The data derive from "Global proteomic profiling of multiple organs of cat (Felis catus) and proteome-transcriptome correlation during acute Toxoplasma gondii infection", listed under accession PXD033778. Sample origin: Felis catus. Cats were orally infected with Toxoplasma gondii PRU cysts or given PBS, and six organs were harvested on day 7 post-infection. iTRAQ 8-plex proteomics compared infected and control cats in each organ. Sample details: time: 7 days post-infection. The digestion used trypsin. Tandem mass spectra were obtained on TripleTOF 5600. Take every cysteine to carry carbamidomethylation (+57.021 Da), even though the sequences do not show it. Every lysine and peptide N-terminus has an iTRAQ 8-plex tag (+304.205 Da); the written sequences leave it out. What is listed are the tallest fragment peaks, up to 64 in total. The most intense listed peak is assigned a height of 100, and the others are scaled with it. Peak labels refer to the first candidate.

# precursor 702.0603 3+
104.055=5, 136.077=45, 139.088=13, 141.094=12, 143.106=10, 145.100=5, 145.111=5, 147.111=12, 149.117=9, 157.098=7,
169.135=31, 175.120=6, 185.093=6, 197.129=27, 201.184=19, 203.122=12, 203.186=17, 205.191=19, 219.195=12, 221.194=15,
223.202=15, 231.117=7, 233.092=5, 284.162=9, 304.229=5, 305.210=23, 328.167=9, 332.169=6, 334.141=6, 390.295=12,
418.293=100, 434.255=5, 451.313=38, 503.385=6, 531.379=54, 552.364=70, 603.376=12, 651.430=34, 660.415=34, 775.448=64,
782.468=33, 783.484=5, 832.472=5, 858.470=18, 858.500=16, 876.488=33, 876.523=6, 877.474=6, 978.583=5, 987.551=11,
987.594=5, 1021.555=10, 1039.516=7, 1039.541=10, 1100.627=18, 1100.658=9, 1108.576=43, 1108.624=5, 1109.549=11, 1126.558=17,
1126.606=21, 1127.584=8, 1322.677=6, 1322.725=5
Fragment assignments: y1 +K 451.313, y2 +T 552.364, y3 +V 651.430, y4 +M 782.468, y6 +PV 978.583, b1 +L 418.293, b2 +I 531.379, b3 +E 660.415, b4 +D 775.448, b5 +T 876.488, b6 +Y 1039.541, b7 +S 1126.606, b9 +PV 1322.725, b5-H2O 858.500, b6-H2O 1021.555, b7-H2O 1108.576, a1 390.295, a2 503.385, internal PVM 328.167, imm(M) 104.055, imm(Y) 136.077, intact tag 305.210
Call: LIEDTYSPVMVTK (firm, 99%)
Mods: only the fixed ones
Formula: C81[13C]14H158N20[15N]2O28S
Calculated monoisotopic mass: 2103.1747 Da
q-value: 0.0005
Protein match: X-prolyl aminopeptidase 2 (XPNPEP2, A0ABI7W527)
Protein positions: 343-355
Organism: Felis catus
Measured neutral mass: 2103.159 Da